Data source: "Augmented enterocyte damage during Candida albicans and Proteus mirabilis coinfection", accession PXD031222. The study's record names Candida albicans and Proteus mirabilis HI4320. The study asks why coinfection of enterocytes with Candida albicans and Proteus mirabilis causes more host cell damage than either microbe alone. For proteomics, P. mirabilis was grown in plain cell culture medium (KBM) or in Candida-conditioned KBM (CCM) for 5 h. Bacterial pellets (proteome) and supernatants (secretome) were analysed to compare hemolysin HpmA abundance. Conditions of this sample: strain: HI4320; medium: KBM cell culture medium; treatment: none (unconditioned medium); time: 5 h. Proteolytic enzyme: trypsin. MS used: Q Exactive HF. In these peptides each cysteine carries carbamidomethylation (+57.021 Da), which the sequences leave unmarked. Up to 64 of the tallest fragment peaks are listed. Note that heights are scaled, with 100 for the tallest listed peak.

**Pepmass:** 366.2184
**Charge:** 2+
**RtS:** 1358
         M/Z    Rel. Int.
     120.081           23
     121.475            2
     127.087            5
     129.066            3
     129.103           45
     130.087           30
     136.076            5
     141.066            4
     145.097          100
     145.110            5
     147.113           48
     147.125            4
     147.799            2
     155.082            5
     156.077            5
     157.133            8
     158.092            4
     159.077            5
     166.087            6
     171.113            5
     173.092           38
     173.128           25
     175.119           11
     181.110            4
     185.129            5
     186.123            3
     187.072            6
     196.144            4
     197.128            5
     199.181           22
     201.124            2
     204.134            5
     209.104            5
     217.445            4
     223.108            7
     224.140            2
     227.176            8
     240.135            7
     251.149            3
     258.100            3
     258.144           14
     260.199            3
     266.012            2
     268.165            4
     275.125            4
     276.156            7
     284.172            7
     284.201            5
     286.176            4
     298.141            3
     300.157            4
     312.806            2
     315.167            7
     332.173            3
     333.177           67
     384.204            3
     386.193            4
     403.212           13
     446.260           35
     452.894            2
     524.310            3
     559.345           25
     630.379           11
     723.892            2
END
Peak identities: y1-H2O (129.103), y1-NH3 (130.087), a2 (145.097), y1 (147.113), b2-H2O (155.082), internal AL-CO (157.133), internal GE-CO (159.077), internal IG (171.113), b2 (173.092), internal AL (185.129), internal GE (187.072), internal LI-CO (199.181), internal LI (227.176), y2-H2O (258.144), b3-H2O (268.165), y2 (276.156), b3 (286.176), internal IGE (300.157), y3-H2O (315.167), y3 (333.177), y4 (446.260), y5 (559.345), y6 (630.379)
Candidate peptides:
#1 TALIGEK	secure
Mods: none
Molecular formula: C32H58N8O11
Calculated mass: 730.4225 Da
Mass error: -0.4 ppm
Matched intensity: 70%
Bonds covered: 6 of 6
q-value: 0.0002
Protein match: Osmotically-inducible protein Y (PMI1349, B4EWH9)
Organism: Proteus mirabilis
Measured neutral mass: 730.422 Da